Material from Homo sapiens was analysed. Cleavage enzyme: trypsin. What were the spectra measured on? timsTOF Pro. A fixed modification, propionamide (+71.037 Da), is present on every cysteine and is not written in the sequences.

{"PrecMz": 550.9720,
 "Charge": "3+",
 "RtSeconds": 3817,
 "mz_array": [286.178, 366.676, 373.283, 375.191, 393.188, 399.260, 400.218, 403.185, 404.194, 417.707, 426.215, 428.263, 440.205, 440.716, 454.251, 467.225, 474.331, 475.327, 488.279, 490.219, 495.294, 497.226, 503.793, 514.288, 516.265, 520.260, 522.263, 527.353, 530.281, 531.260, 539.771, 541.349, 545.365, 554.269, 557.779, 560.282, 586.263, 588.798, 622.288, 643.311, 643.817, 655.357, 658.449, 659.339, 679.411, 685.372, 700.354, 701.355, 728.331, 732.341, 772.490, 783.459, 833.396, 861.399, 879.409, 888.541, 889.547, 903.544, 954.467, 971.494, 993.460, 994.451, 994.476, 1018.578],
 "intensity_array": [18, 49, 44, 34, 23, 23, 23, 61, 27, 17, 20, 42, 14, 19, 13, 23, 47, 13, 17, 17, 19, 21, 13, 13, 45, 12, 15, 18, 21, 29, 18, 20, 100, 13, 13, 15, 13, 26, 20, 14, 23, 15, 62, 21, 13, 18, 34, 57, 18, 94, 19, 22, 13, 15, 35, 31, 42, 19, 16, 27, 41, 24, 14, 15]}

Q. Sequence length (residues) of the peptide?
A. Its length is 15 residues.

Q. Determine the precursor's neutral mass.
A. 1649.894 Da = 3 × (m/z − 1.00728).

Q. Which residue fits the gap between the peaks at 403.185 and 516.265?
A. Gap of 113.080 observed, consistent with residue mass 113.084 for leucine or isoleucine (L/I).

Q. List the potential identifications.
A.
- GHAHLTDFNIATIIK: 99%

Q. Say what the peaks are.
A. 286.178 [int IAT], 366.676 [b(7)++], 373.283 [y(3)+], 399.260 [int IATI], 400.218 [int NIAT], 403.185 [b(4)+], 440.205 [b(8)++], 467.225 [int HLTD], 474.331 [y(4)+], 497.226 [b(9)++], 516.265 [b(5)+], 527.353 [y(5)-H2O+], 545.365 [y(5)+], 658.449 [y(6)+], 732.341 [b(7)+], 772.490 [y(7)+], 861.399 [b(8)-H2O+], 879.409 [b(8)+], 993.460 [b(9)+]

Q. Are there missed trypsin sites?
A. None were missed.

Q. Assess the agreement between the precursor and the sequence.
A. Calculation gives m/z 550.9703, hence an error of +3.2 ppm.